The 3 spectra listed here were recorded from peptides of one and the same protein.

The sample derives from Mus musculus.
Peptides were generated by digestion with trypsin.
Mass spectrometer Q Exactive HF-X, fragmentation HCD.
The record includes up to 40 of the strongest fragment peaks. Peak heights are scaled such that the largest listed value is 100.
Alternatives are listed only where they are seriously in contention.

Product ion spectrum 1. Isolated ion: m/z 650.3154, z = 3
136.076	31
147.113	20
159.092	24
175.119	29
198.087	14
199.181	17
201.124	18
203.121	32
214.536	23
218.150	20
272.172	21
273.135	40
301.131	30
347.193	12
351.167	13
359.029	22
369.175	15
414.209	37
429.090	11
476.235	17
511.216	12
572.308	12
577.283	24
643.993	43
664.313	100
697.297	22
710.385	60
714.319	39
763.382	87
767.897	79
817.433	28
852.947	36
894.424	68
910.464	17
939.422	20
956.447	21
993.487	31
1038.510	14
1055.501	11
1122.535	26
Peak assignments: 147.11 y1 +K; 218.15 y2 +A; 347.19 y3 +E; 476.24 y4 +E; 577.28 y5 +T; 664.31 y6 +S; 763.38 y7 +V; 894.42 y8 +M; 993.49 y9 +V; 1122.54 y10 +E; 301.13 b2 +NW; 414.21 b3 +L; 714.32 b6 +GNE; 956.45 b8 +IE; 201.12 y2-NH3; 697.30 b6-NH3; 939.42 b8-NH3; 273.14 a2; 159.09 imm(W)
Assignment: NWLGNEIEVMVSTEEAK
ID confidence: near certain
Alternative assignments: -

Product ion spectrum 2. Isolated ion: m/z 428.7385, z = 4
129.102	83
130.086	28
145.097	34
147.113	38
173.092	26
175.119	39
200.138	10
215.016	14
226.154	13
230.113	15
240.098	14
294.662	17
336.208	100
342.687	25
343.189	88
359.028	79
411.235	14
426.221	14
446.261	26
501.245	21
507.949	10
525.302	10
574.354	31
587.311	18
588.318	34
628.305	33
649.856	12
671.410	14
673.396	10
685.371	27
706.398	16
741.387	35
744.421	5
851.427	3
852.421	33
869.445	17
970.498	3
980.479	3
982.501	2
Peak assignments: 147.11 y1 +K; 446.26 y4 +EGI; 574.35 y5 +K; 671.41 y6 +P; 336.21 y6^2+; 649.86 y11^2+; 706.40 y12^2+ +I; 173.09 b2 +AT; 129.10 y1-H2O; 130.09 y1-NH3; 145.10 a2; 525.30 internal-PKEGI
Assignment: ATQINIREDPKEGIK
ID confidence: near certain
Alternative assignments: -

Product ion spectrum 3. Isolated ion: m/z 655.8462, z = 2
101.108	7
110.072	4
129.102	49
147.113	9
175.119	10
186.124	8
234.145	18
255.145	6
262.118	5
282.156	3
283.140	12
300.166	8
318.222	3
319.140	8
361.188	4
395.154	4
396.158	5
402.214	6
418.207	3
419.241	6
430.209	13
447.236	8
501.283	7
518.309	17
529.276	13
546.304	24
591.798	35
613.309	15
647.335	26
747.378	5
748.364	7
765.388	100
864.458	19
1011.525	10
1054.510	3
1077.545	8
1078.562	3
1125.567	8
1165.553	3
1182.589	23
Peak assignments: 147.11 y1 +K; 234.15 y2 +S; 765.39 y6; 864.46 y7 +V; 1011.53 y8 +F; 1125.57 y9 +N; 1182.59 y10 +G; 591.80 y10^2+; 186.12 b2 +KG; 300.17 b3 +N; 447.24 b4 +F; 546.30 b5 +V; 1077.55 b9; 129.10 y1-H2O; 747.38 y6-H2O; 748.36 y6-NH3; 1165.55 y10-NH3; 282.16 b3-H2O; 283.14 b3-NH3; 430.21 b4-NH3; 529.28 b5-NH3; 101.11 a1; 419.24 a4; 518.31 a5; 647.34 prec-NH3^2+; 262.12 internal-NF; 319.14 internal-GNF; 361.19 internal-NFV; 418.21 internal-GNFV
Assignment: KGNFVPYRDSK
ID confidence: near certain
Alternative assignments: -

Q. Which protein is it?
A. Chromosome-associated kinesin KIF4 (Kif4, P33174).

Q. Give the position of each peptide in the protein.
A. ATQINIREDPKEGIK (159-173), KGNFVPYRDSK (283-293), NWLGNEIEVMVSTEEAK (746-762).

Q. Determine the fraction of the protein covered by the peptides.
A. 43/1231 residues (3%).